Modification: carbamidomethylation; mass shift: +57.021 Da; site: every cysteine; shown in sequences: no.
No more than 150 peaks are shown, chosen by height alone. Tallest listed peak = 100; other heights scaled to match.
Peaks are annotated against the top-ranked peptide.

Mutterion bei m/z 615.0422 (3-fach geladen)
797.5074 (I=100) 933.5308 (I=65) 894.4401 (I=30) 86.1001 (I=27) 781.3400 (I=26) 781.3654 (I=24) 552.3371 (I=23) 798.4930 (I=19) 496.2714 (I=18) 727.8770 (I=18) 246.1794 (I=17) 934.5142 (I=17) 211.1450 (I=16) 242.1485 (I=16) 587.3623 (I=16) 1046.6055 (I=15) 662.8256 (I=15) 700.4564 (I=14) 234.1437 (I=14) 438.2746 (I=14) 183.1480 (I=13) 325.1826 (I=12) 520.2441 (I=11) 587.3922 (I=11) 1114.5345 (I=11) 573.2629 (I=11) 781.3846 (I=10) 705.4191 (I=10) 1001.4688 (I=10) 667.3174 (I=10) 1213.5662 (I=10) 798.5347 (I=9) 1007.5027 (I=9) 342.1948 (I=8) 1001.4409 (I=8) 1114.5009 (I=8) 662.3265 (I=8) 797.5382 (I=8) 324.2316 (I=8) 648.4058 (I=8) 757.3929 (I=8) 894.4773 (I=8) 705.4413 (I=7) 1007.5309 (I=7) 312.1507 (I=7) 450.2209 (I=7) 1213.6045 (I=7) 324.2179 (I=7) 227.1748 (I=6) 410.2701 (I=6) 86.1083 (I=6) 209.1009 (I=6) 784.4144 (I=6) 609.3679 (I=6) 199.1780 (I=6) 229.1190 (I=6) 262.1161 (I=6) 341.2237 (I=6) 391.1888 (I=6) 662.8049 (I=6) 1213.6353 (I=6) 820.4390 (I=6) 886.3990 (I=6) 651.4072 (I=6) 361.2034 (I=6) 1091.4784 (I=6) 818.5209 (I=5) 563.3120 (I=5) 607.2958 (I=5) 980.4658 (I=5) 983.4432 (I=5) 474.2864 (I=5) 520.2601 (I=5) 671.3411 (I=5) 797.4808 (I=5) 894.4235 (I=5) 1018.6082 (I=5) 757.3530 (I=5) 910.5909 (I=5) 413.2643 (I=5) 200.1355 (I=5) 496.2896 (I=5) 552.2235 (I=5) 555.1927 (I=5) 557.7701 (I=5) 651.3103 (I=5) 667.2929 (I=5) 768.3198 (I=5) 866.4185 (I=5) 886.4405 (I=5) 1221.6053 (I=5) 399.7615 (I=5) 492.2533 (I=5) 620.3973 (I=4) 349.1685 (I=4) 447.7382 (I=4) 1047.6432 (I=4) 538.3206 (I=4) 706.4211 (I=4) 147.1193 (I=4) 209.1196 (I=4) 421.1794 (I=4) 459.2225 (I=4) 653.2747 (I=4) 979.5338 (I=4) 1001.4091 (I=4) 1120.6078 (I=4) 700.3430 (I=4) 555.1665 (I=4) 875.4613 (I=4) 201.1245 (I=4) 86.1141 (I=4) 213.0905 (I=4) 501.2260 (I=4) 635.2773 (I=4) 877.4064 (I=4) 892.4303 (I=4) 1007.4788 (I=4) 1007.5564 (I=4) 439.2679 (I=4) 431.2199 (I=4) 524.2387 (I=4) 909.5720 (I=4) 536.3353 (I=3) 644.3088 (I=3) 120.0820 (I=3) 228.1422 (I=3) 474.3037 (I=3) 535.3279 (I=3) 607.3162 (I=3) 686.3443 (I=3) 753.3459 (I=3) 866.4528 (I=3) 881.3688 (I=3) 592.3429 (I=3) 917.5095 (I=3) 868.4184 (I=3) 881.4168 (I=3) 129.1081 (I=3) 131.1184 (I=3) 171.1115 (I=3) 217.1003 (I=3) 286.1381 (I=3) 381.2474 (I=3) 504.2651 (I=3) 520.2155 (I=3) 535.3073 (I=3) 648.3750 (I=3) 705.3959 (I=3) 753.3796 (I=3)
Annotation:
y2 +VK	246.1794
y3 +D	361.2034
y4 +L	474.2864
y5 +L	587.3623
y6 +I	700.4564
y7 +P	797.5074
y8 +I	910.5909
b2 +IP	211.1450
b3 +N	325.1826
b4 +L	438.2746
b5 +P	535.3279
b6 +I	648.4058
b7 +G	705.4191
b8 +L	818.5209
b9 +D	933.5308
b10 +I	1046.6055
a2	183.1480
a4	410.2701
precursor-NH3+++	609.3679
int GLD	286.1381
int LPIG	381.2474
int PIGLD	496.2714
int PILLD	552.3371
int PNLPIG	592.3429
int PILLDV	651.4072
b7 M+1	706.4211
Best candidate: IPNLPIGLDIPILLDVK
Confidence: 0.99
PTMs: none | Formula: C88H151N19O23 | Calculated monoisotopic mass: 1842.1230 Da | Mass error: -9.9 ppm | Explained intensity: 33% | Bond coverage: 14 of 16 | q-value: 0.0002 | Protein match: Flagellar hook-associated protein 3 (flgL, A0AAD1G4H8) | Location: 417-433 | Organism: Helicobacter pylori

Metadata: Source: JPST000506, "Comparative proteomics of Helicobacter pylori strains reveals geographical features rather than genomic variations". Sample conditions: organism: Helicobacter pylori. The proteins had been digested by trypsin.